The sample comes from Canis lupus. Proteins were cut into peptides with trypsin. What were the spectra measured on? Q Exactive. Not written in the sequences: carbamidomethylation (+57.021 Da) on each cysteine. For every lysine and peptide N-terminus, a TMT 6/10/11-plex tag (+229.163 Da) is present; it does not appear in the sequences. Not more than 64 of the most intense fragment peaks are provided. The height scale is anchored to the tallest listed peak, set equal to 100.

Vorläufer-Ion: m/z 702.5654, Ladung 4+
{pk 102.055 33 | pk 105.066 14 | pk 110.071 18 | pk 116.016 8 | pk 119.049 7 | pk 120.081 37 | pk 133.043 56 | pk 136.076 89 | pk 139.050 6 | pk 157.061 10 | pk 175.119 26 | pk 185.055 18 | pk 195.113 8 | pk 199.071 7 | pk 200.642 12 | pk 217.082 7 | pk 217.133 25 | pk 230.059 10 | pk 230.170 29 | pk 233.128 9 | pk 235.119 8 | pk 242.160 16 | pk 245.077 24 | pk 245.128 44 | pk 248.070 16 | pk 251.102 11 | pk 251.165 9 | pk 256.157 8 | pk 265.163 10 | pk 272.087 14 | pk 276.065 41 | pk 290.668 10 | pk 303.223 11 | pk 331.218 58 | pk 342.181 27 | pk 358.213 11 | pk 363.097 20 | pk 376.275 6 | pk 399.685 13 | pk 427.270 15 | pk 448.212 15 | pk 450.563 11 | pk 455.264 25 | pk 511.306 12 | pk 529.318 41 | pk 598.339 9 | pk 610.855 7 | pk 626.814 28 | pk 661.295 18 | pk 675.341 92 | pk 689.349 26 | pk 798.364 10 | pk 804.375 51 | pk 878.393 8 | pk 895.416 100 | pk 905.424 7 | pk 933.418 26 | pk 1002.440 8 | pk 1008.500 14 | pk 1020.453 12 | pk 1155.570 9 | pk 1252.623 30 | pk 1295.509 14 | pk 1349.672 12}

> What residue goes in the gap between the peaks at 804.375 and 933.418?
Gap of 129.043 observed, consistent with residue mass 129.043 for glutamate (E).

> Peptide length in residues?
Its length is 21 residues.

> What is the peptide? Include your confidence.
TPTCDESCDYPPFLPHGYHER
How sure: confident
Other contenders: nothing close

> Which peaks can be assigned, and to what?
102.055 = immonium E, 110.071 = immonium H, 120.081 = immonium F, 133.043 = immonium C(cam), 136.076 = immonium Y, 175.119 = y1, 195.113 = internal PP, 199.071 = internal ES-H2O, 217.082 = internal ES, 217.133 = internal PF-CO, 230.059 = internal SC-H2O, 230.170 = tag ion, 235.119 = internal PH, 245.077 = internal DE, 245.128 = internal PF, 248.070 = internal SC, 276.065 = internal CD, 303.223 = a1, 331.218 = b1, 342.181 = internal PPF, 358.213 = internal PFL, 363.097 = internal SCD, 399.685 = y6²⁺, 448.212 = y7²⁺, 450.563 = y11³⁺, 455.264 = internal PPFL, 511.306 = b3-H2O, 529.318 = b3, 626.814 = y10²⁺, 675.341 = y11²⁺, 689.349 = b4, 798.364 = y6, 804.375 = b5, 895.416 = y7, 905.424 = a6, 933.418 = b6, 1002.440 = y16²⁺, 1008.500 = y8, 1020.453 = b7, 1155.570 = y9, 1252.623 = y10, 1295.509 = b9, 1349.672 = y11